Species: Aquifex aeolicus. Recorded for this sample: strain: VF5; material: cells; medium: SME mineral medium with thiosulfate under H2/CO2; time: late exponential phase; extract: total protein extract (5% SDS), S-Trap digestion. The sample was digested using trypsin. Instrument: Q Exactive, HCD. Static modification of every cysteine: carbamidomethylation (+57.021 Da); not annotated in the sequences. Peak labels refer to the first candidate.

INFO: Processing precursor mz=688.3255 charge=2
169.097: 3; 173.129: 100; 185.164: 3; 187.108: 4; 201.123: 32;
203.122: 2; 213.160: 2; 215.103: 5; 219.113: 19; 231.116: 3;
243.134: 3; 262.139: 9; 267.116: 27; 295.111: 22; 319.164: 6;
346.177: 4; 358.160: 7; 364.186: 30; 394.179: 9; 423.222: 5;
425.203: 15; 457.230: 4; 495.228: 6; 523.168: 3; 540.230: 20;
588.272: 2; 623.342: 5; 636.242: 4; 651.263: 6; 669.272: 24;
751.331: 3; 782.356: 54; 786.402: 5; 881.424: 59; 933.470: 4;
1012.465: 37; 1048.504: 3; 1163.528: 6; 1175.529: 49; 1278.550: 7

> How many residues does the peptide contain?
The peptide is 11 residues long.

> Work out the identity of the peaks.
262.139 y2 | 425.203 y3 | 540.230 y4 | 669.272 y5 | 782.356 y6 | 881.424 y7 | 1012.465 y8 | 1175.529 y9 | 588.272 y9++ | 201.123 b2 | 364.186 b3 | 495.228 b4 | 651.263 y5-H2O | 346.177 b3-H2O | 173.129 a2 | 185.164 internal-VL-CO | 203.122 internal-MV-CO | 213.160 internal-VL | 231.116 internal-MV | 243.134 internal-LE | 267.116 internal-YM-CO | 295.111 internal-YM | 358.160 internal-LED | 394.179 internal-YMV | 457.230 internal-VLED | 523.168 internal-EDYD

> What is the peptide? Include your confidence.
SIYMVLEDYDK
Conf.: 0.99

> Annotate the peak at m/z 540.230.
m/z 540.230 is labelled y4, which refers to the last 4 residues (DYDK), charge 1+.

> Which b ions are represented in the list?
b2, b3 and b4.

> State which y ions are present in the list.
y2, y3, y4, y5, y6, y7, y8 and y9.

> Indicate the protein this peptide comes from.
Lipopolysaccharide assembly protein A domain-containing protein (aq_1558, O67508), residues 167 to 177.